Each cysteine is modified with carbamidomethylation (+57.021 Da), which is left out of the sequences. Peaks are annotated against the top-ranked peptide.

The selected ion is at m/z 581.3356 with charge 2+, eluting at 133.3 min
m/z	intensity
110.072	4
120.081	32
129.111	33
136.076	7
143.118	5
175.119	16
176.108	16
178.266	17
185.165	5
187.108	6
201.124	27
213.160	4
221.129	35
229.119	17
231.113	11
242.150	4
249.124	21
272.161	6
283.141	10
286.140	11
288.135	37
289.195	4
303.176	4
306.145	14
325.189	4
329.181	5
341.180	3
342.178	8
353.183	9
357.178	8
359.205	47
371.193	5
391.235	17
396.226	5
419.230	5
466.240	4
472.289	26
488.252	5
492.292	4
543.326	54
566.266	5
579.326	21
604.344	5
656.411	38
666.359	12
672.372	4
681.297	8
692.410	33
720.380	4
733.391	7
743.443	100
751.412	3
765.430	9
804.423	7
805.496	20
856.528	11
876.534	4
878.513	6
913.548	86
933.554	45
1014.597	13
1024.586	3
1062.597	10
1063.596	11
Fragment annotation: 175.119 = y1 +R, 359.205 = y3 +PS, 472.289 = y4 +I, 543.326 = y5 +A, 656.411 = y6 +L, 743.443 = y7 +S, 856.528 = y8 +L, 913.548 = y9 +G, 1014.597 = y10 +T, 249.124 = b2 +FT, 306.145 = b3 +G, 419.230 = b4 +L, 342.178 = y3-NH3, 231.113 = b2-H2O, 288.135 = b3-H2O, 488.252 = b5-H2O, 672.372 = b7-H2O, 221.129 = a2, 391.235 = a4, 201.124 = int(LS), 272.161 = int(TGL), 120.081 = imm. F
ID: FTGLSLAIPSR 99%
Modifications: none | Formula: C53H88N14O15 | Theoretical neutral mass: 1160.6554 Da | Error: +1.1 ppm | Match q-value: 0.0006 | Source protein: tRNA modification GTPase MnmE (mnmE, Q2K2S0) | Species: Rhizobium etli | Neutral mass: 1160.657 Da

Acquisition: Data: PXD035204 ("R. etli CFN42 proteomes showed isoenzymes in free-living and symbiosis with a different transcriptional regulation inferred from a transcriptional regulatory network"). The sample was prepared from Rhizobium etli CFN 42. The sample: strain: CFN42; material: free-living cells; setting: free-living culture; time: 6 h growth; medium: minimal medium with ammonium chloride and succinate. The peptides result from digestion with trypsin. Instrument used: LTQ. Fragmentation used: HCD.